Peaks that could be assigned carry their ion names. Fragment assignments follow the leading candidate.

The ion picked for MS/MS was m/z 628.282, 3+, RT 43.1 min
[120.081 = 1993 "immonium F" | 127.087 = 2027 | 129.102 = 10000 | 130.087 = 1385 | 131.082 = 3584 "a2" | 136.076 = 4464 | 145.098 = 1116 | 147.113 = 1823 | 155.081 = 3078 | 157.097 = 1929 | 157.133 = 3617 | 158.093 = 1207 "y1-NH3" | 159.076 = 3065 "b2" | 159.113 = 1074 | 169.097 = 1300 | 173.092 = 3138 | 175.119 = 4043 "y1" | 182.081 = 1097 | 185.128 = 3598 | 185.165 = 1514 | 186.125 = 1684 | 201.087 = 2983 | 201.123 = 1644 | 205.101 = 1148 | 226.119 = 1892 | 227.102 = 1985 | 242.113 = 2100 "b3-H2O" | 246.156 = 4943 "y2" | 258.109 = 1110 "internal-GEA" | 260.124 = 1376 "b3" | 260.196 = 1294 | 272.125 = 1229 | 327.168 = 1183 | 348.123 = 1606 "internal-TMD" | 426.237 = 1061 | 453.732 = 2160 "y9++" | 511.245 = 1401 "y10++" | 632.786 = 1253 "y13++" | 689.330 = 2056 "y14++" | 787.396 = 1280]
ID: SATMDLAGDDGGRGFGEAR
Match confidence: 90%
Modifications: none
Chemical formula: C75H119N25O30S
Calculated monoisotopic mass: 1881.8275 Da
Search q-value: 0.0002
Neutral mass: 1881.824 Da

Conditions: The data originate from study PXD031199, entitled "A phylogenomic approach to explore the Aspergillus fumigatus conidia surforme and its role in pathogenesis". Recorded for this sample: material: conidial surface peptides (trypsin shaving); medium: potato dextrose agar. Cleavage enzyme: trypsin. Acquisition was done on Q Exactive HF.